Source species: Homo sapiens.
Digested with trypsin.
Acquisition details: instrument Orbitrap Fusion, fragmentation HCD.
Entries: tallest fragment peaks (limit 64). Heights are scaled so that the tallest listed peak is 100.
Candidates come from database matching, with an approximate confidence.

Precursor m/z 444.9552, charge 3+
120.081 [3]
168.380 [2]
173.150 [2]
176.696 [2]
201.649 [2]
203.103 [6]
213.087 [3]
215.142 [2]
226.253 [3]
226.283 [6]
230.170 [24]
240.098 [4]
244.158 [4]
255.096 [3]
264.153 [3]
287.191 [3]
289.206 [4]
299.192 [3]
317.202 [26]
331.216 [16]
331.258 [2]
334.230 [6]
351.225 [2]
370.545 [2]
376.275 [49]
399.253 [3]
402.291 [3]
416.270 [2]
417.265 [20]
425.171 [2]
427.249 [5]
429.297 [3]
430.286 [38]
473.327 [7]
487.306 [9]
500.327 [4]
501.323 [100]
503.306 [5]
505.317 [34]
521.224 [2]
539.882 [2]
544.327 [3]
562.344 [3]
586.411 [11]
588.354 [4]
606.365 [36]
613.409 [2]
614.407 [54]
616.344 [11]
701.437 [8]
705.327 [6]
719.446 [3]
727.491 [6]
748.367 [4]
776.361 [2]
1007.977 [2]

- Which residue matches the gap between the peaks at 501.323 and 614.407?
  The observed gap, 113.084, agrees with the residue mass of leucine or isoleucine (L/I), 113.084.

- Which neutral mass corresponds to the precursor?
  1331.844 Da, where the mass equals 3 times (m/z − 1.00728).

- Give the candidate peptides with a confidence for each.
  [TMT6plex]-TVALLTEK[TMT6plex] [99%]

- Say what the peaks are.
  cleaved tag	230.170
y2-H2O++	244.158
b1	331.216
y4-H2O++	351.225
y1	376.275
a2	402.291
b2	430.286
a3	473.327
y2-H2O	487.306
b3	501.323
y2	505.317
a4	586.411
y3-H2O	588.354
y3	606.365
b4	614.407
y4-H2O	701.437
y4	719.446
b5	727.491

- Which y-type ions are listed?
  y1, y2, y3 and y4.

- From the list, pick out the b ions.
  b1, b2, b3, b4 and b5.